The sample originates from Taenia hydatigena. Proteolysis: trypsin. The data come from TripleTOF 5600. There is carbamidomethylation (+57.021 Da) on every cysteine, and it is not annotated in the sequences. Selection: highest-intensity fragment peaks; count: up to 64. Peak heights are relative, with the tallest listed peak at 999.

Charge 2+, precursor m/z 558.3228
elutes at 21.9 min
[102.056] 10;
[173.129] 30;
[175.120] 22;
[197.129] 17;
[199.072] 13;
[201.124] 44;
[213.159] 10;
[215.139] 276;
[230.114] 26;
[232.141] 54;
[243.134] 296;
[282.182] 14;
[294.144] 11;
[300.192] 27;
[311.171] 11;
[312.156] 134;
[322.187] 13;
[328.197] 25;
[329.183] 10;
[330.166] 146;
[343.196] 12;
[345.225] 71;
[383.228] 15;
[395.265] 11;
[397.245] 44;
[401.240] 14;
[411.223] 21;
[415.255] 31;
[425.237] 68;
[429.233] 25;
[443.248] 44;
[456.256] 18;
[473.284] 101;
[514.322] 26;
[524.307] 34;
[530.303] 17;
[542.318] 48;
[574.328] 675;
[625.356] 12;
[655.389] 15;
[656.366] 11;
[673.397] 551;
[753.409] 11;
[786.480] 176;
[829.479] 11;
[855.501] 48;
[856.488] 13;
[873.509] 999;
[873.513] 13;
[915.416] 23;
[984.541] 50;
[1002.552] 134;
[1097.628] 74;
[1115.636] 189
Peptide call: LESLVTQLGR 99%
Chemical formula: C48H86N14O16
Observed mass: 1114.631 Da
Residues the ladder does not order: none
Fragment annotation:
[102.056] 10 "Imm-E";
[173.129] 30 "SL-CO internal";
[175.120] 22 "y1";
[197.129] 17 "unknown";
[199.072] 13 "unknown";
[201.124] 44 "SL internal";
[213.159] 10 "LV internal";
[215.139] 276 "a2";
[230.114] 26 "TQ internal";
[232.141] 54 "y2";
[243.134] 296 "b2";
[282.182] 14 "SLV-H2O internal";
[294.144] 11 "unknown";
[300.192] 27 "SLV internal";
[311.171] 11 "VTQ-H2O internal";
[312.156] 134 "b3-H2O";
[322.187] 13 "unknown";
[328.197] 25 "y3-NH3";
[329.183] 10 "VTQ internal";
[330.166] 146 "b3";
[343.196] 12 "TQL internal";
[345.225] 71 "y3";
[383.228] 15 "unknown";
[395.265] 11 "unknown";
[397.245] 44 "unknown";
[401.240] 14 "SLVT internal";
[411.223] 21 "unknown";
[415.255] 31 "a4";
[425.237] 68 "b4-H2O";
[429.233] 25 "ESLV internal";
[443.248] 44 "b4";
[456.256] 18 "y4-NH3";
[473.284] 101 "y4";
[514.322] 26 "a5";
[524.307] 34 "b5-H2O";
[530.303] 17 "unknown";
[542.318] 48 "b5";
[574.328] 675 "y5";
[625.356] 12 "b6-H2O";
[655.389] 15 "y6-H2O";
[656.366] 11 "y6-NH3";
[673.397] 551 "y6";
[753.409] 11 "b7-H2O";
[786.480] 176 "y7";
[829.479] 11 "unknown";
[855.501] 48 "y8-H2O";
[856.488] 13 "y8-NH3";
[873.509] 999 "unknown";
[873.513] 13 "y8";
[915.416] 23 "unknown";
[984.541] 50 "y9-H2O";
[1002.552] 134 "y9";
[1097.628] 74 "unknown";
[1115.636] 189 "p"